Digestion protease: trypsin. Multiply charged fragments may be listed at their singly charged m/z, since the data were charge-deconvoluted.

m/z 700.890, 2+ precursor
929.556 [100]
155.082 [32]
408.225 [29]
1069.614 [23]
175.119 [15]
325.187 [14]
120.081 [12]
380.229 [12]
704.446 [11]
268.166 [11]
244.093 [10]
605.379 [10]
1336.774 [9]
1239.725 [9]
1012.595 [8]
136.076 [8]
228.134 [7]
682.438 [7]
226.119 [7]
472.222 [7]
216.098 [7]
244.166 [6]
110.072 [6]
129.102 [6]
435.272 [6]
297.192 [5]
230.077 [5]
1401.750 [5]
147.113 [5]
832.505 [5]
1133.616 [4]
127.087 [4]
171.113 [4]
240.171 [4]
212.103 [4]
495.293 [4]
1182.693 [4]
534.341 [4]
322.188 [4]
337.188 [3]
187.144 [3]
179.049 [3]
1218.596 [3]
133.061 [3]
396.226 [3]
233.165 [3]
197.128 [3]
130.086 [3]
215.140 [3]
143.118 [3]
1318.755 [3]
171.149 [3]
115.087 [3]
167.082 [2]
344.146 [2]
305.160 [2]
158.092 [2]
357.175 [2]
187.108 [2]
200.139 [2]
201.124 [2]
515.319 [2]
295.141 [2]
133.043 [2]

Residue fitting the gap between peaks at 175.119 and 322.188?
The gap equals 147.069 and corresponds to phenylalanine (F), which has a residue mass of 147.068.

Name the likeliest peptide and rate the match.
PGLGM(+15.99)PQVAVIFR
Confidence in the match: firm, 99%
Could also be: n/a

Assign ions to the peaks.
[(120.08, "immonium F"), (127.09, "a_2"), (143.12, "internal GL-CO"), (155.08, "b_2"), (158.09, "y_1-NH3"), (171.11, "internal GL"), (175.12, "y_1"), (200.14, "internal QV-CO"), (226.12, "internal PQ"), (228.13, "internal QV"), (240.17, "a_3"), (268.17, "b_3"), (297.19, "a_4"), (305.16, "y_2-NH3"), (322.19, "y_2"), (325.19, "b_4"), (396.23, "internal PQVA"), (408.23, "b_5-CH4SO"), (435.27, "y_3"), (472.22, "b_5"), (495.29, "internal PQVAV"), (534.34, "y_4"), (605.38, "y_5"), (704.45, "y_6"), (832.51, "y_7"), (929.56, "y_8"), (1012.60, "y_9-CH4SO"), (1069.61, "y_10-CH4SO"), (1133.62, "y_10"), (1239.73, "y_12-CH4SO")]

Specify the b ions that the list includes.
b2, b3, b4 and b5.

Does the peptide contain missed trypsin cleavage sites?
Zero.

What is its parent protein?
Epoxide hydrolase (LOC118279322, A0A9R0ET01, Spodoptera frugiperda), residues 197 to 209.

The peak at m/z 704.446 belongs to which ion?
m/z: 704.446 | Ion: y_6 | Description: the last 6 residues (VAVIFR), charge 1+